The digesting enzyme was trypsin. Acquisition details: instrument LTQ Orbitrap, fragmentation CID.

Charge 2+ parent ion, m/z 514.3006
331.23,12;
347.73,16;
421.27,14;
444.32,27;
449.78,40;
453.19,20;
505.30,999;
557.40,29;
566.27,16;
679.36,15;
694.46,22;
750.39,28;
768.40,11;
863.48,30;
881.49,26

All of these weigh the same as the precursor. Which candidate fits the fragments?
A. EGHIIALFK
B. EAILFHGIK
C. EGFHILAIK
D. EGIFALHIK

Option C: EGFHILAIK.

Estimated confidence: 0.99
Peak labels: {"331.23": "y3", "347.73": "y6^2", "421.27": "y7^2", "444.32": "y4", "449.78": "y8^2", "453.19": "b4-H2O", "505.30": "precursor-H2O^2", "557.40": "y5", "566.27": "b5-H2O", "679.36": "b6-H2O", "694.46": "y6", "750.39": "b7-H2O", "768.40": "b7", "863.48": "b8-H2O", "881.49": "b8"}